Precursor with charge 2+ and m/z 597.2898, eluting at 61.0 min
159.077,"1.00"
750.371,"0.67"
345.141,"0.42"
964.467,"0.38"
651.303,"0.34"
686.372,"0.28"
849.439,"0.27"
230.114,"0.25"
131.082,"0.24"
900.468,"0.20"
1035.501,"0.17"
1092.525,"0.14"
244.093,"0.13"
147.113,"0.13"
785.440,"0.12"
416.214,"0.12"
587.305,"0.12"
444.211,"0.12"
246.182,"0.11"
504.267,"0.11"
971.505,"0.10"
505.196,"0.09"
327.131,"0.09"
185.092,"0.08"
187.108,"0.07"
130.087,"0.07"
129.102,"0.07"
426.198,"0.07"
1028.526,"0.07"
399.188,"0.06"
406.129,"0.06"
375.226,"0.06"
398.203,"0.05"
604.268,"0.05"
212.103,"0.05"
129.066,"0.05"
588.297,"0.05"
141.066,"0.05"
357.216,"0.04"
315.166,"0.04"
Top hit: TGADVVM(ox)EEVK - high
Modifications: oxidation on M7 | Chemical formula: C49H84N12O20S | Monoisotopic mass: 1192.5646 Da | Precursor mass error: +0.4 ppm | Intensity explained: 94% | Cleavages seen: 10 of 10 | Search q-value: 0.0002 | Stretches of unproven order: none
Marked peaks: internal GA at 129.066, y1-H2O at 129.102, y1-NH3 at 130.087, a2 at 131.082, b2-H2O at 141.066, y1 at 147.113, b2 at 159.077, b3-H2O at 212.103, b3 at 230.114, internal GAD at 244.093, y2 at 246.182, b4-H2O at 327.131, b4 at 345.141, y3-H2O at 357.216, y3 at 375.226, internal M(ox)EE at 406.129, y7-H2O++ at 416.214, b5-H2O at 426.198, b5 at 444.211, y4 at 504.267, internal VM(ox)EE at 505.196, y5-CH4SO at 587.305, y5 at 651.303, y6-CH4SO at 686.372, y6 at 750.371, y7-CH4SO at 785.440, y7 at 849.439, y8-CH4SO at 900.468, y8 at 964.467, y9-CH4SO at 971.505, y10-CH4SO at 1028.526, y9 at 1035.501, y10 at 1092.525

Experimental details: A survey of the proteomes of about 100 taxonomically diverse organisms from all kingdoms of life (bacteria, archaea, protists, fungi, plants, animals), measured with one standardized workflow using a microstructured chromatography column. Eukaryotic digests were split into 8 high-pH reversed-phase fractions, while prokaryotes were measured as single runs. The data are used to compare proteome composition across species and to train peptide property prediction. Recorded for this sample: organism: Gallus gallus; fraction: high-pH fraction 7. The proteins had been digested by trypsin. Acquisition: HCD on Q Exactive.